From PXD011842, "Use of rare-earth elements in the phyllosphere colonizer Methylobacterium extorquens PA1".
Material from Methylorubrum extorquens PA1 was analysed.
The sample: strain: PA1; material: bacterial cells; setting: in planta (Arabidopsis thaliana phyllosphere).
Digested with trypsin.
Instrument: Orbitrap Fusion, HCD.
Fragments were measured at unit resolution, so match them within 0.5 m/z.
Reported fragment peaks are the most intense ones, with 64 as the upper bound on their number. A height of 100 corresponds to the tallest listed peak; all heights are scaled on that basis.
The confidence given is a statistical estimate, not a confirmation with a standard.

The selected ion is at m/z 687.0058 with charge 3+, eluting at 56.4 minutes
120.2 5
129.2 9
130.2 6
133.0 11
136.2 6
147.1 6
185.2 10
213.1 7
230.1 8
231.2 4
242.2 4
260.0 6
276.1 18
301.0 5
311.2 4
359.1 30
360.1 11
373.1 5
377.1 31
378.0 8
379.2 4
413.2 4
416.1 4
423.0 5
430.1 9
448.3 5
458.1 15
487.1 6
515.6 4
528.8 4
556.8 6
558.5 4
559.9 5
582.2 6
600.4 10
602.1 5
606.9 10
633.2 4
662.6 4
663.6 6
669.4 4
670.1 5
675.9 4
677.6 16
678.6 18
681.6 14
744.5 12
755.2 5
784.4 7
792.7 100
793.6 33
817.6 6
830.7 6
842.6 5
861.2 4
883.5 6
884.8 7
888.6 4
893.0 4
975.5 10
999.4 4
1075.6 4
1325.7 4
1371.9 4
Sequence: C[+57.0215]DTVPDPSIEDSRDVIIK
Estimated confidence: probable
Formula: C86H143N23O33S; Calculated mass: 2057.9939 Da; Mass error: +0.8 ppm; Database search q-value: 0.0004; Observed mass: 2057.996 Da; Order not fixed by the main ion series: C1-D2, P5-D6, P7-V15
Peak identities: 147.1 y1, 260.0 y2, 373.1 y3, 1371.9 y12, 792.7 y14++, 276.1 b2, 377.1 b3, 129.2 y1-H2O, 242.2 y2-H2O, 677.6 y12-H2O++, 670.1 b6-H2O, 133.0 a1, 359.1 y9+++ or b3-H2O, 458.1 b4-H2O or y12+++, 378.0 b3 M+1